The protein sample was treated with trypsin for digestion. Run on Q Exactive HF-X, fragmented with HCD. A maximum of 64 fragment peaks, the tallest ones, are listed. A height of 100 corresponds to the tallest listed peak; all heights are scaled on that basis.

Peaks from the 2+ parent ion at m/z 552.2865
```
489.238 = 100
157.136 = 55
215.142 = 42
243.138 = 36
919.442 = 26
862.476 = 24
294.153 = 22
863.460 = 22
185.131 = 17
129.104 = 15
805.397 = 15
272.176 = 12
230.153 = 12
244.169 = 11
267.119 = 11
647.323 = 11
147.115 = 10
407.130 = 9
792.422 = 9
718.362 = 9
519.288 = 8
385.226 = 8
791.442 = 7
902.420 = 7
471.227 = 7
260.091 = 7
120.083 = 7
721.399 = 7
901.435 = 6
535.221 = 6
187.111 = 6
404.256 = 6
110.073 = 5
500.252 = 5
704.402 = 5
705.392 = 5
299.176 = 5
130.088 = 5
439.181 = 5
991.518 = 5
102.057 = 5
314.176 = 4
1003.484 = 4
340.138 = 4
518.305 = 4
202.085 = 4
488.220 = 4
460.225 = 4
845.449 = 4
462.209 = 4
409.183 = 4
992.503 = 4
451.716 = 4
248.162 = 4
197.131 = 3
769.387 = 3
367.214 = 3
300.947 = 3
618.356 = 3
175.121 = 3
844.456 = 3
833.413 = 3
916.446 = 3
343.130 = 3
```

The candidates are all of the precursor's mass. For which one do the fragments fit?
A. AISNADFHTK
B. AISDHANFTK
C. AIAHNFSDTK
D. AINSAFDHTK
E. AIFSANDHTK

Answer: D (AINSAFDHTK).

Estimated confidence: firm
Interpreted peaks: 110.073 imm H; 120.083 imm F; 129.104 y1-H2O; 130.088 y1-NH3; 147.115 y1; 157.136 a2; 185.131 b2; 230.153 y2-H2O; 248.162 y2; 299.176 b3; 367.214 y3-H2O; 385.226 y3; 451.716 y8-NH3++; 460.225 y8++; 500.252 y4; 647.323 y5; 718.362 y6; 805.397 y7; 901.435 y8-H2O; 902.420 y8-NH3; 919.442 y8
Probably mixed in: LEASSVNGTVK (2+, m/z 552.81): 243.138 b2; 314.176 b3; 404.256 y4; 518.305 y5; 704.402 y7; 791.442 y8; 862.476 y9; 991.518 y10